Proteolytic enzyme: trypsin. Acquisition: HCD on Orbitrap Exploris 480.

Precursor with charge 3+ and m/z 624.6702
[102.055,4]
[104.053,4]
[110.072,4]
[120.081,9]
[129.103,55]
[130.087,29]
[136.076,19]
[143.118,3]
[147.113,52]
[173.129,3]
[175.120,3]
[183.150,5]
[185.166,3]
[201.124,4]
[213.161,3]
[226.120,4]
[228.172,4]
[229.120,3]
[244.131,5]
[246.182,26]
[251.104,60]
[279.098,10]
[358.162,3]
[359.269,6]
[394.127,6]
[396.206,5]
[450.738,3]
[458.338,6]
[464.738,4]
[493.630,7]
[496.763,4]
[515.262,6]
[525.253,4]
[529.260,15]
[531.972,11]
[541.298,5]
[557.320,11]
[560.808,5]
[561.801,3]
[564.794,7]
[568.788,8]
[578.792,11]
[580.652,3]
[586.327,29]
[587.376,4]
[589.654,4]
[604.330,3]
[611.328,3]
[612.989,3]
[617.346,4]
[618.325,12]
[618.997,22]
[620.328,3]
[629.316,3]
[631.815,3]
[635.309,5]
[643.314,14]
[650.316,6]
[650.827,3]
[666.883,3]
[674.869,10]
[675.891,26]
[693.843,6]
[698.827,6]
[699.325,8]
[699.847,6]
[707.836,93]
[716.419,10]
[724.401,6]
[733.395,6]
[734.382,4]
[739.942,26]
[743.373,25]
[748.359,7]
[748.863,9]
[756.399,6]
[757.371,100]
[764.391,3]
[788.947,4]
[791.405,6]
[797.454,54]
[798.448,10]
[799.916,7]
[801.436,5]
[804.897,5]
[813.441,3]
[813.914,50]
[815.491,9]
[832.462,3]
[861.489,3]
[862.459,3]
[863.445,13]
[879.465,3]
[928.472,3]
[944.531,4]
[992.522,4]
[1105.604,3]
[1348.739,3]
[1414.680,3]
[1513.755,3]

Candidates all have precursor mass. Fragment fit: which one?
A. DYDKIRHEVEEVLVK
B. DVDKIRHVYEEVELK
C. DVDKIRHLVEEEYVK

Option A.

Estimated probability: 99%
Assigned peaks: 102.055: immonium E, 110.072: immonium H, 129.103: y1-H2O, 130.087: y1-NH3, 136.076: immonium Y, 147.113: y1, 185.166: int. VL-CO, 201.124: int. EV-CO, 213.161: int. VL, 228.172: y2-H2O, 229.120: int. EV, 244.131: int. DK, 246.182: y2, 251.104: a2, 279.098: b2, 358.162: int. EVE, 359.269: y3, 394.127: b3, 396.206: b6++, 458.338: y4, 464.738: b7++, 493.630: y12+++, 529.260: b8++, 531.972: y13+++, 541.298: y9++, 578.792: b9++, 586.327: y14+++, 587.376: y5, 618.997: parent-NH3+++, 635.309: b5, 643.314: b10++, 666.883: y11-H2O++, 675.891: y11++, 698.827: b11-H2O++, 699.325: b11-NH3++, 707.836: b11++, 716.419: y6, 739.942: y12++, 748.359: b12-H2O++, 748.863: b12-NH3++, 757.371: b12++, 788.947: y13-NH3++, 791.405: b6, 797.454: y13++, 804.897: b13-H2O++, 813.914: b13++, 815.491: y7, 863.445: b14++, 928.472: b7, 944.531: y8, 1414.680: b11, 1513.755: b12